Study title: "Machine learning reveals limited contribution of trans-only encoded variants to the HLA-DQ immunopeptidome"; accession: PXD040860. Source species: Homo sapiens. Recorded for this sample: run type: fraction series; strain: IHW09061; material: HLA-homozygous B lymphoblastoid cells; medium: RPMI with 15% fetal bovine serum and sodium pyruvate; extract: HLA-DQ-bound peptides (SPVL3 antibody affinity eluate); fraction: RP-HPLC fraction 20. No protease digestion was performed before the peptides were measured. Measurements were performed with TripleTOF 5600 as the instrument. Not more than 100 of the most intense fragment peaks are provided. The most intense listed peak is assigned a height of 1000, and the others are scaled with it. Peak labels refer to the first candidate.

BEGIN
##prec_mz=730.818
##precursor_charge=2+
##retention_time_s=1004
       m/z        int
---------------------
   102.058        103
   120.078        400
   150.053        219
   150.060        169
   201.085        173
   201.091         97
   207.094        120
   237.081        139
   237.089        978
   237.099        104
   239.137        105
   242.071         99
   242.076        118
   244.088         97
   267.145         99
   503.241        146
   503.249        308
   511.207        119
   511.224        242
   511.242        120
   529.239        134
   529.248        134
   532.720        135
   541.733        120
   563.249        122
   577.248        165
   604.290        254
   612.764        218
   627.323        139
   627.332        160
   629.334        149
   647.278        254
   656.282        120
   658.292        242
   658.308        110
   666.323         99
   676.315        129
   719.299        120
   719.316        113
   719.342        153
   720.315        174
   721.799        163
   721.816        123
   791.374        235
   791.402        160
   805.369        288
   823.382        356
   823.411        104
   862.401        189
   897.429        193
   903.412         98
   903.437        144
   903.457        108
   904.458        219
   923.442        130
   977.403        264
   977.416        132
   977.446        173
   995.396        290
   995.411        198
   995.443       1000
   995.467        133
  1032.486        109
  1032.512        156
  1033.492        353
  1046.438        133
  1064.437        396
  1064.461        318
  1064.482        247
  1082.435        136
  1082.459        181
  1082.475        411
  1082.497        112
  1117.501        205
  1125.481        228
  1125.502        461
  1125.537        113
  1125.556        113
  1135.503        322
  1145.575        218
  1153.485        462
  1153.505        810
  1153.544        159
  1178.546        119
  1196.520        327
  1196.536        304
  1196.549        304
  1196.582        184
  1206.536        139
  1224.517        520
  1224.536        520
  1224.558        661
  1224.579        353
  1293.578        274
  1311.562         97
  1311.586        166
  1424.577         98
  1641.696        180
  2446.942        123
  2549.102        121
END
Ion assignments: 150.06 (y1); 237.09 (y2); 244.09 (b2); 529.24 (b4); 676.32 (b5); 823.38 (b6); 995.41 (b8); 1082.46 (b9); 541.73 (b9++); 1153.49 (b10); 577.25 (b10++); 1224.54 (b11); 612.76 (b11++); 1311.56 (b12); 656.28 (b12++); 511.22 (b4-H2O); 658.29 (b5-H2O); 805.37 (b6-H2O); 862.40 (b7-H2O); 977.42 (b8-H2O); 1064.44 (b9-H2O); 532.72 (b9-H2O++); 1135.50 (b10-H2O); 1206.54 (b11-H2O); 1293.58 (b12-H2O); 647.28 (b12-H2O++); 102.06 (a1); 1125.50 (a10); 1196.54 (a11); 721.80 (precursor-H2O++); 120.08 (imm. F)
Potential peptides:
- ENERFFGDSAASM - 0.99
Modified residues: none
Molecular formula: C61H89N17O23S
Matched intensity: 36%
Backbone bonds with an ion: 9 of 12
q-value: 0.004
Source protein: Hypoxia up-regulated protein 1 (HYOU1, Q9Y4L1)
Protein positions: 76-88
Protein's organism: Homo sapiens
Measured neutral mass: 1459.621 Da
Residues the ladder does not order: E1-N2, E3-R4, G7-D8